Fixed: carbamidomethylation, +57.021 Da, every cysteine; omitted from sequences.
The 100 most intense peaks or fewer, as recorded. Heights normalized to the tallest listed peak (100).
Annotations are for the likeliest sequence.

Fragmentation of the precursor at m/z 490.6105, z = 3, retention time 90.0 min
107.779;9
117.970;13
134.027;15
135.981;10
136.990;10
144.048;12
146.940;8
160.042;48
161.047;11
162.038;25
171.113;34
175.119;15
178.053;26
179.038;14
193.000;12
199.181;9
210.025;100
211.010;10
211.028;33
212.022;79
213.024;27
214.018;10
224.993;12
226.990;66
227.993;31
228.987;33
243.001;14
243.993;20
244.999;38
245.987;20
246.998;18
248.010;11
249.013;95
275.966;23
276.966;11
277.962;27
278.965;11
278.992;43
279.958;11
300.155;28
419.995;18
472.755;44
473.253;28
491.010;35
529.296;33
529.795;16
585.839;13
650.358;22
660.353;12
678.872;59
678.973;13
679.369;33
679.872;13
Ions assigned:
175.119 → y1+
660.353 → y6+
472.755 → y9++
529.296 → y10++
585.839 → y11++
650.358 → y12++
678.872 → y13++
171.113 → b2+
300.155 → b3+
473.253 → y9++ 13C
529.795 → y10++ 13C
679.369 → y13++ 13C
679.872 → y13++ 13C2
Top candidate: LGELLGNLSNAGRR
Confidence in the match: 99%
Mods: none
Formula: C61H108N22O20
Theoretical neutral mass: 1468.8110 Da
Precursor error: -0.9 ppm
Bonds covered: 7 of 13
Source protein: Uncharacterized protein (CHLRE_03g145867v5, A0A2K3DVD3)
Residues: 843-856

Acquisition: Material from Chlamydomonas reinhardtii was analysed. Methanol/ammonium acetate precipitation, DTT reduction, iodoacetamide alkylation, trypsin digestion; nanoLC (C18, 160 min gradient) on Q Exactive Plus, positive mode DDA, HCD top10. Proteins were cut into peptides with trypsin.